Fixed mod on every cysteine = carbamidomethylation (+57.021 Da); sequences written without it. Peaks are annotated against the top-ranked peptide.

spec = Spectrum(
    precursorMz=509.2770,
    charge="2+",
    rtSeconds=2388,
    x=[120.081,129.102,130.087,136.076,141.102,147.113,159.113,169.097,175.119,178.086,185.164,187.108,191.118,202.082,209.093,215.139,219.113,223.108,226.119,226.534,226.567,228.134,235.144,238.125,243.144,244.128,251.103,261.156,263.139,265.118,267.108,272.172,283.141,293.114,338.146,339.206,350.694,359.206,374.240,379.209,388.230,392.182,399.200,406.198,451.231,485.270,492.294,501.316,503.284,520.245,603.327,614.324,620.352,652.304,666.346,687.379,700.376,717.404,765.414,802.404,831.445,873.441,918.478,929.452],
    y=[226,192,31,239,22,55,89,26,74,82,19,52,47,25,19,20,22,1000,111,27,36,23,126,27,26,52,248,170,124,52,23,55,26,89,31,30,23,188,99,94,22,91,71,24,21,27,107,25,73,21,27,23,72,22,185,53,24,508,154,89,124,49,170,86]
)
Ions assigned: 175.119: y1, 379.209: y3, 492.294: y4, 620.352: y5, 717.404: y6, 359.206: y6^2, 831.445: y7, 918.478: y8, 187.108: b2, 603.327: y5-NH3, 700.376: y6-NH3, 350.694: y6-NH3^2, 451.231: y8-NH3^2, 169.097: b2-H2O, 283.141: b3-H2O, 159.113: a2, 120.081: imm(F)
Interpretation: VSNPQLGFR
Certainty: confident, 99%
PTMs: none
Formula: C45H72N14O13
Theoretical neutral mass: 1016.5403 Da
Precursor mass error: -0.9 ppm
Intensity explained: 31%
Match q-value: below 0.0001
Specificity: one end was not made by the enzyme
Order not fixed by the main ion series: G7-F8

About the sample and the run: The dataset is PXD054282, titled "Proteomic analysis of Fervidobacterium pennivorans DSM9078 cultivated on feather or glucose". The sample is from Fervidobacterium pennivorans DSM 9078. Conditions of this sample: strain: DSM 9078; genome: CP003260. Digestion of the proteins employed trypsin. Spectra were acquired on Orbitrap Exploris 480.